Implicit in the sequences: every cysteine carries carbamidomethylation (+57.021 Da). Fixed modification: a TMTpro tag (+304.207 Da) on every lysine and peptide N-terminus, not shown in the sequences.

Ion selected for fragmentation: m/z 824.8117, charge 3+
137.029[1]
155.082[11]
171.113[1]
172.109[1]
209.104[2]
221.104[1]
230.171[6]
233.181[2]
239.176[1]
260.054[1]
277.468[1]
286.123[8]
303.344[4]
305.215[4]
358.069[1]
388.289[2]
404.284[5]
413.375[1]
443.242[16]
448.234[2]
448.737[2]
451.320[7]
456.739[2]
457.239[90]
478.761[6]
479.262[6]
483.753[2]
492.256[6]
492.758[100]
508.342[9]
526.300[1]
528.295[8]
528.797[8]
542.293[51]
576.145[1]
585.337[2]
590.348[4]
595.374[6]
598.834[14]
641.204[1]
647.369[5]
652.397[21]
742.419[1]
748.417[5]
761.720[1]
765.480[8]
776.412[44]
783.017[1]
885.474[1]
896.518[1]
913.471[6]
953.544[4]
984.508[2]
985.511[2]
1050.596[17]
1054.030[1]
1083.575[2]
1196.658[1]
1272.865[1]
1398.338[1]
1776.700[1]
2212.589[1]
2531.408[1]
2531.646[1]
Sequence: VGEGEHAVLLLPGMLGSGK (prob. 0.99)
Modifications: only the fixed ones; Elemental formula: C98[13C]14H188N24[15N]4O31S; Theoretical neutral mass: 2471.4067 Da; Backbone bonds with an ion: 16 of 18; Source protein: Biphenyl hydrolase like (Bphl, F7FBS0); Protein positions: 56-74
Peak identities: 155.08 PG internal, 171.11 AV internal, 209.10 HA internal, 286.12 PGM internal, 305.22 intact tag, 404.28 b1, 448.23 b6-H2O^2, 448.74 b6-H2O^2 13C, 451.32 y1, 457.24 b6^2, 483.75 b7-H2O^2, 492.76 b7^2, 508.34 y2, 542.29 b8^2, 590.35 b3, 595.37 y3, 598.83 b9^2, 647.37 b4, 652.40 y4, 748.42 a5, 765.48 y5, 776.41 b5, 885.47 a6, 896.52 y6, 913.47 b6, 953.54 y7, 984.51 b7, 985.51 b7 13C, 1050.60 y8, 1083.58 b8, 1196.66 b9

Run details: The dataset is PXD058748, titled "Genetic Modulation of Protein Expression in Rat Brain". Species sampled: Rattus norvegicus. Experimental condition: material: whole brain. enzyme=trypsin. Setup: Orbitrap Fusion, HCD.